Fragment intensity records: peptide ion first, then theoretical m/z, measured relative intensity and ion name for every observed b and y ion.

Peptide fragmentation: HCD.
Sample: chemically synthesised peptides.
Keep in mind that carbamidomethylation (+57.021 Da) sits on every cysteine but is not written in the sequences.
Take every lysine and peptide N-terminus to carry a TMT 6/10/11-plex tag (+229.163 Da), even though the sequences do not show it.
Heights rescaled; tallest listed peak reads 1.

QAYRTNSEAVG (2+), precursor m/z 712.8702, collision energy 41
```text
590.301[1.00] = b8++
625.820[0.37] = b9++
358.229[0.33] = b1
592.329[0.31] = b3
429.266[0.30] = b2
175.108[0.14] = y2
1067.512[0.14] = y10
1250.633[0.13] = b9
1179.596[0.11] = b8
482.264[0.08] = b6++
996.474[0.08] = y9
525.780[0.07] = b7++
675.354[0.07] = b10++
425.243[0.02] = b5++
1050.553[0.02] = b7
```

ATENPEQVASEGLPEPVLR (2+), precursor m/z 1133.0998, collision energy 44
```text
484.324[1.00] = y4
301.207[0.85] = b1
175.119[0.80] = y1
645.341[0.80] = b4
531.298[0.72] = b3
402.255[0.61] = b2
871.436[0.27] = b6
880.525[0.27] = y8
710.420[0.24] = y6
999.494[0.19] = b7
288.203[0.13] = y2
1167.637[0.11] = y11
1096.600[0.08] = y10
742.393[0.07] = b5
1098.563[0.07] = b8
1620.859[0.07] = y15
1266.705[0.06] = y12
823.504[0.04] = y7
1009.568[0.04] = y9
1169.600[0.04] = b9
1394.764[0.04] = y13
387.271[0.03] = y3
```

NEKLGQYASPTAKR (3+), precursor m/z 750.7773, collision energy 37
```text
564.843[1.00] = b6++
175.119[0.89] = y1
1038.606[0.69] = b13++
646.374[0.65] = b7++
681.893[0.58] = b8++
801.514[0.51] = y5
725.409[0.48] = b9++
959.584[0.35] = y7
889.538[0.32] = y12++
401.261[0.28] = y5++
344.213[0.27] = b1
473.256[0.27] = b2
888.546[0.24] = y6
472.302[0.21] = b4++
500.813[0.21] = b5++
415.760[0.15] = b3++
561.827[0.13] = y8++
830.514[0.13] = b3
1122.647[0.13] = y8
1307.727[0.11] = y10
444.777[0.10] = y6++
625.856[0.10] = y9++
654.367[0.10] = y10++
954.059[0.10] = y13++
```

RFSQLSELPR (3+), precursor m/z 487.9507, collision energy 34
```text
539.298[1.00] = b7++
601.330[0.50] = y5
385.256[0.40] = y3
595.840[0.37] = b8++
175.119[0.32] = y1
272.172[0.25] = y2
374.719[0.22] = b4++
474.777[0.22] = b6++
514.298[0.20] = y4
431.261[0.15] = b5++
714.414[0.15] = y6
193.639[0.13] = b1++
310.690[0.11] = b3++
620.372[0.06] = b3
1077.589[0.06] = b7
267.173[0.05] = b2++
538.790[0.05] = y9++
357.711[0.04] = y6++
644.367[0.04] = b9++
301.169[0.03] = y5++
748.430[0.03] = b4
842.473[0.02] = y7
929.505[0.02] = y8
1076.573[0.02] = y9
1190.673[0.01] = b8
```

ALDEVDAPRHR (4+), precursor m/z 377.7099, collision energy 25
```text
376.202[1.00] = y6++
318.688[0.61] = y5++
425.736[0.50] = y7++
529.318[0.45] = b3
301.207[0.37] = b1
414.291[0.35] = b2
658.361[0.29] = b4
490.257[0.26] = y8++
175.119[0.19] = y1
547.771[0.10] = y9++
283.169[0.08] = y4++
312.178[0.02] = y2
284.160[0.01] = y7+++
```

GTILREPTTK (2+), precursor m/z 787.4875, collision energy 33
```text
675.424[1.00] = y4
376.276[0.56] = y1
899.551[0.42] = b6
804.466[0.40] = y5
770.509[0.32] = b5
388.239[0.17] = b2
501.323[0.16] = b3
477.323[0.13] = y2
614.407[0.13] = b4
537.329[0.10] = y7++
1198.699[0.10] = b9
599.853[0.09] = b9++
287.192[0.08] = b1
593.871[0.08] = y8++
1073.652[0.07] = y7
450.279[0.06] = b6++
```